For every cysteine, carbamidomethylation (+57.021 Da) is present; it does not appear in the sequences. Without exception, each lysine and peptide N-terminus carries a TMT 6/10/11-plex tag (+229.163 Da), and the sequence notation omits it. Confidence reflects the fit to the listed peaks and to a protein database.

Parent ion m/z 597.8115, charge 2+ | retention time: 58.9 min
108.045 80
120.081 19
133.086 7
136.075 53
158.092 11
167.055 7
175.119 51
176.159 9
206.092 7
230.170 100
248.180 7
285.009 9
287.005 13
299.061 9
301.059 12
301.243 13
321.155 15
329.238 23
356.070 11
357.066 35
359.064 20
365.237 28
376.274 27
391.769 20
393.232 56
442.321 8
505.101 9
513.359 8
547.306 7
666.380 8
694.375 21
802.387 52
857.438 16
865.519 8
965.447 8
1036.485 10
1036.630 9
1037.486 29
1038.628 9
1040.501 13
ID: YPGFYYR
Certainty: 0.98
Other possibilities: -
Modifications: only the fixed ones
Formula: C57[13C]4H80N11[15N]O13
Matched intensity: 51%
Bond coverage: 5 of 6
Protein match: Adenylyl-sulfate reductase subunit alpha (DQK91_00230, A0A6P1ZPA3)
Residues: 619-625
Organism: Oceanidesulfovibrio marinus
Neutral mass: 1193.608 Da
Marked peaks:
y1 +R 175.12
y6 802.39
b1 +Y 393.23
b3 +PG 547.31
b4 +F 694.38
b5 +Y 857.44
y1-NH3 158.09
y2-NH3 321.16
a1 365.24
a4 666.38
imm F 120.08
imm Y 136.08
whole tag 230.17

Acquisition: Sample organism: Oceanidesulfovibrio marinus. The sample: run type: fraction series; strain: CS1; material: cells. Proteins were subjected to digestion with trypsin. Instrument: Q Exactive Plus (fragmentation by HCD).